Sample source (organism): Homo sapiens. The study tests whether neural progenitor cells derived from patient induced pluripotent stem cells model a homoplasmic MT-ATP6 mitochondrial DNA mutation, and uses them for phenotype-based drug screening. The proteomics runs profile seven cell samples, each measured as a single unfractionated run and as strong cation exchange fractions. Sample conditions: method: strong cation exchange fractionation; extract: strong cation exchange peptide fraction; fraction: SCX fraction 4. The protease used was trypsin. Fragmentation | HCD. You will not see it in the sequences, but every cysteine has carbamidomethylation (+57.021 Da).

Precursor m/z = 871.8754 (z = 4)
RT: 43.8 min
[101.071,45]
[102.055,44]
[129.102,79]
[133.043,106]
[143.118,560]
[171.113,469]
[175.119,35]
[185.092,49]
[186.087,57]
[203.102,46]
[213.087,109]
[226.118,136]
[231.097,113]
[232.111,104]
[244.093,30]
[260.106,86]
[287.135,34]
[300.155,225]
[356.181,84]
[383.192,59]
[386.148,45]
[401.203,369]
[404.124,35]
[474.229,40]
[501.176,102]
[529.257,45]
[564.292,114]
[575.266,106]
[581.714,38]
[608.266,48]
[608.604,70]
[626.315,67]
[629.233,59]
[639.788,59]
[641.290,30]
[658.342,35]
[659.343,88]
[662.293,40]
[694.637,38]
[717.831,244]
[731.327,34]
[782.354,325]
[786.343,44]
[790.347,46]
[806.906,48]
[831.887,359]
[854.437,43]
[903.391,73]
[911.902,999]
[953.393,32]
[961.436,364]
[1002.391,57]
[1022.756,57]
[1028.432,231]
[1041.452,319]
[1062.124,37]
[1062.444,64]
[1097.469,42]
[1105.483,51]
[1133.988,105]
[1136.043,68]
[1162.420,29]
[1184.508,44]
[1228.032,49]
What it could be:
1) GIETPQCDQSTGQCVCVEGVEGPRCDKCTR with an M+1 precursor, probability 0.90
Monoisotopic mass: 3482.4741 Da
Backbone bonds with an ion: 19 of 29
Source protein: Laminin subunit beta-1 (LAMB1, P07942)
Species: Homo sapiens
Residues the ladder does not order: G1-I2, P5-Q6, D8-Q9, G19-V20, G22-D26, K27-T29
Marked peaks: 101.071 (immonium Q) | 102.055 (immonium E) | 133.043 (immonium C(cam)) | 143.118 (a2) | 171.113 (b2) | 175.119 (y1) | 186.087 (int. GQ) | 203.102 (int. ET-CO) | 213.087 (int. ET-H2O) | 226.118 (int. PQ) | 231.097 (int. ET) | 232.111 (int. CV-CO) | 244.093 (int. DQ) | 260.106 (int. CV) | 287.135 (int. TGQ) | 300.155 (b3) | 383.192 (b4-H2O) | 386.148 (int. PQC) | 401.203 (b4) | 404.124 (int. QCD) | 501.176 (int. PQCD) | 564.292 (y4) | 575.266 (y9++) | 608.266 (y15+++) | 608.604 (y15+++ isotope) | 626.315 (b6) | 629.233 (int. PQCDQ) | 639.788 (y10++) | 641.290 (y16+++) | 662.293 (y5-NH3) | 694.637 (y17+++) | 717.831 (y12++) | 782.354 (y13++) | 786.343 (b7) | 831.887 (y14++) | 903.391 (y15-NH3++) | 911.902 (y15++) | 953.393 (y24+++) | 961.436 (y16++) | 1028.432 (y26+++) | 1041.452 (y17++) | 1062.124 (y27+++) | 1105.483 (y18++) | 1133.988 (y19++) | 1184.508 (y20++) | 1228.032 (y21++)